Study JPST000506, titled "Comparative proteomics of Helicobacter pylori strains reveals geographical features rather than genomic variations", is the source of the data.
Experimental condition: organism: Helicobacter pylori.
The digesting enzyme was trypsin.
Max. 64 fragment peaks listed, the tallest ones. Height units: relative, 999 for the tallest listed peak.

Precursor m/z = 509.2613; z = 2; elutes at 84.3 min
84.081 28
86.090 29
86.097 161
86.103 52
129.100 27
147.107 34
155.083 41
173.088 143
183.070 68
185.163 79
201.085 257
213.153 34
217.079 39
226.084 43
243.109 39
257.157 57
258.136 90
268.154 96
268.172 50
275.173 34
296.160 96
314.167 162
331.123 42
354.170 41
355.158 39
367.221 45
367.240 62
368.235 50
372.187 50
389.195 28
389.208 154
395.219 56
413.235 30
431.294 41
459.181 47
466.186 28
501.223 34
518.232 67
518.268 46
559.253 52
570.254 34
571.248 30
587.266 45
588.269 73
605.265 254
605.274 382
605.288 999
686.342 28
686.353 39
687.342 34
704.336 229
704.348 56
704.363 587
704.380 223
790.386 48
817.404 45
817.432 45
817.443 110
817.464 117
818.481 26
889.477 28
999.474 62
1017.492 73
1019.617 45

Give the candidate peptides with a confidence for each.
EAIVSENQK
Certainty: 99%

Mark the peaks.
84.081  imm. K-NH3
86.097  imm. L/I
129.100  y1-H2O
173.088  a2
201.085  b2
217.079  int. SE
243.109  int. NQ
257.157  y2-H2O
275.173  y2
296.160  b3-H2O
314.167  b3
331.123  int. SEN
372.187  y3-NH3
389.208  y3
395.219  b4-H2O
413.235  b4
459.181  int. SENQ
501.223  y4-NH3
587.266  y5-H2O
588.269  y5-NH3
605.288  y5
686.342  y6-H2O
687.342  y6-NH3
704.363  y6
817.443  y7

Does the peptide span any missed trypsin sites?
The peptide contains none.

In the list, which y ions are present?
y2, y3, y5, y6 and y7.